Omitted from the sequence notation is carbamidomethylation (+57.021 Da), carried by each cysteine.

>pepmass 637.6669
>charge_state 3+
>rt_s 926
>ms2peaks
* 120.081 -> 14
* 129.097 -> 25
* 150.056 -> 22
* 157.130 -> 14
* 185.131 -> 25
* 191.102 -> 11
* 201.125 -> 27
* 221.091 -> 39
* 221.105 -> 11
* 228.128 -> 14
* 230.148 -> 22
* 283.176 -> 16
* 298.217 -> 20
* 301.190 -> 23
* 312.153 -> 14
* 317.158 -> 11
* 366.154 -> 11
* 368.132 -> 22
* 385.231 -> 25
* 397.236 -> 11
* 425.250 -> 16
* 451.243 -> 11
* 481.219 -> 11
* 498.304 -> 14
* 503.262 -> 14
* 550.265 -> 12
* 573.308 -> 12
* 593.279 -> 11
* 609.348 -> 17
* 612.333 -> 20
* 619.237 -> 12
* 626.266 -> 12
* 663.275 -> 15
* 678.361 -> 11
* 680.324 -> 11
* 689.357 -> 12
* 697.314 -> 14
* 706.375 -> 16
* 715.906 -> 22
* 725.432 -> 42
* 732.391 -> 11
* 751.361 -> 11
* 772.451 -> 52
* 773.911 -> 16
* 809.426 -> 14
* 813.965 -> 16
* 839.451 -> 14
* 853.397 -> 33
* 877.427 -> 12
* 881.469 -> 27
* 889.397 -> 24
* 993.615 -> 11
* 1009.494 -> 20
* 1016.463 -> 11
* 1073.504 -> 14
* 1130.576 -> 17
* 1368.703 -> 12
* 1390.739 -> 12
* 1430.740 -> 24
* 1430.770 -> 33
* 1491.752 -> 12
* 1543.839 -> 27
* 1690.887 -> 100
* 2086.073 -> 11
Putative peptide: TKAPVDLLGVAHNNLM[Oxidation]AM
Conf.: 99%
Lower-ranked matches: -
Elemental formula: C82H139N23O25S2; Monoisotopic mass: 1909.9754 Da; Share of listed intensity explained: 40%; Cleavages seen: 10 of 17; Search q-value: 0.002; From protein: Complement C4-A (C4A, P0C0L4); Measured neutral mass: 1909.979 Da; Order not shown by the fragments: T1-K2, P4-D6, V10-N14
Interpreted peaks: 150.06: y1 | 221.09: y2 | 368.13: y3 | 481.22: y4 | 1016.46: y9 | 1073.50: y10 | 230.15: b2 | 301.19: b3 | 612.33: b6 | 725.43: b7 | 1430.77: b14 | 1543.84: b15 | 1690.89: b16 | 881.47: b17^2 | 853.40: y8-CH4SO | 283.18: b3-H2O | 312.15: PVD internal | 366.15: HNN internal

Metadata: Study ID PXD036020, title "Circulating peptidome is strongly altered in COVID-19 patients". The analysed material came from Homo sapiens. Sample details: material: citrate plasma; extract: peptides (anion exchange enrichment, C18 SPE); clinical group: SARS-CoV-2 negative control. Enzyme field: none; sample not digested. The instrument in this experiment was Q Exactive Plus.